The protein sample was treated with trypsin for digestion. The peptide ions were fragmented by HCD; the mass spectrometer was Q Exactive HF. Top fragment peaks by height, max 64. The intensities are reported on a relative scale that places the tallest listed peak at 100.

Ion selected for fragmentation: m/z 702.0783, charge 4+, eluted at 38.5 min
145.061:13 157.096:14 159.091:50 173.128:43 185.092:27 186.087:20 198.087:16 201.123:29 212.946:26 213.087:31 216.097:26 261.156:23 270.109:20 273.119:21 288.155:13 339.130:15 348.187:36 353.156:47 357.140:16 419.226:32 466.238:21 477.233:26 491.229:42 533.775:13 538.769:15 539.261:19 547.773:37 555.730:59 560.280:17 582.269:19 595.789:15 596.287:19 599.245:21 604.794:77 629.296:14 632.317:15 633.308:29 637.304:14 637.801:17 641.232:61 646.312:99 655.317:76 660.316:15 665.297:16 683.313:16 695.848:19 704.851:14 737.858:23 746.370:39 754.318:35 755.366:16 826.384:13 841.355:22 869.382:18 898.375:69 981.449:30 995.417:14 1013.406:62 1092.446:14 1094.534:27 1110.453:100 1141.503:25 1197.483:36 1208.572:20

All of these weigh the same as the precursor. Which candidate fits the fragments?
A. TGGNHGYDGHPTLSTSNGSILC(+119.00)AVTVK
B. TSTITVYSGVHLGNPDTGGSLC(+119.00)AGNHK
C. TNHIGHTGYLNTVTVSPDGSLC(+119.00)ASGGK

Option: C; peptide: TNHIGHTGYLNTVTVSPDGSLC(+119.00)ASGGK.

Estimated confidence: good, 90%
Annotated peaks: {"internal-GS": 145.061, "internal-SP-CO": 157.096, "internal-TV-CO": 173.128, "internal-SP": 185.092, "b2-H2O+": 198.087, "internal-TV": 201.123, "internal-PD": 213.087, "b2+": 216.097, "y3+": 261.156, "internal-PDG": 270.109, "internal-ASGG": 273.119, "internal-TVS": 288.155, "y4+": 348.187, "b3+": 353.156, "internal-SPDG": 357.140, "y5+": 419.226, "b4+": 466.238, "b9++": 491.229, "b10-H2O++": 538.769, "b10-NH3++": 539.261, "b10++": 547.773, "y11++": 555.730, "b11-H2O++": 595.789, "b11-NH3++": 596.287, "y12++": 599.245, "b11++": 604.794, "y6+": 641.232, "b12-H2O++": 646.312, "b12++": 655.317, "b6+": 660.316, "b13-H2O++": 695.848, "b13++": 704.851, "b14-H2O++": 746.370, "y7+": 754.318, "b14++": 755.366, "y8+": 841.355, "y9+": 898.375, "b9+": 981.449, "y10+": 1013.406, "y11-H2O+": 1092.446, "b10+": 1094.534, "y11+": 1110.453, "y12+": 1197.483, "b11+": 1208.572}